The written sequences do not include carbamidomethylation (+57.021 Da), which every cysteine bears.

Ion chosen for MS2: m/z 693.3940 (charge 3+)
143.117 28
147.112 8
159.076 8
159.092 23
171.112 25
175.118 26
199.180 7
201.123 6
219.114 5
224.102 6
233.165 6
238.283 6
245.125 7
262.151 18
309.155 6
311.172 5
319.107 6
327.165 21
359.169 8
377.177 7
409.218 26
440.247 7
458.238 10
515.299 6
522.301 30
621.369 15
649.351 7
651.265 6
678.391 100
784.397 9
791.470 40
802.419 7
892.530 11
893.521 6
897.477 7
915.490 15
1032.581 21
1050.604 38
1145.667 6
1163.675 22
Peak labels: a2 = 143.117 | int GT = 159.076 | b2 = 171.112 | y1 = 175.118 | int AF = 219.114 | y2-NH3 = 245.125 | y2 = 262.151 | int PGTA = 327.165 | y3 = 409.218 | int PGTAL = 440.247 | b5-H2O = 458.238 | y4 = 522.301 | y5 = 621.369 | y6 = 678.391 | b9-H2O = 784.397 | y7 = 791.470 | y8 = 892.530 | b10-H2O = 897.477 | b10 = 915.490 | y10-H2O = 1032.581 | y11-H2O = 1145.667 | y11 = 1163.675
Top candidate: VAFGTPGTALLGTTLGVLFSR (near certain)
Modified residues: none
Molecular formula: C96H156N24O27
Calculated mass: 2077.1572 Da
Error: +1.4 ppm
Bond coverage: 10 of 20
Species: Phaeodactylum tricornutum
Observed mass: 2077.160 Da
Stretches of unproven order: V1-A2, F3-L10, L11-T13

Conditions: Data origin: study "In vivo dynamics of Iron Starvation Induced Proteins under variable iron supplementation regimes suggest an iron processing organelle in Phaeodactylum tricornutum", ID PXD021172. Sample: Phaeodactylum tricornutum. Sample details: material: cells. The protease used was trypsin. Spectrometer: Q Exactive Plus.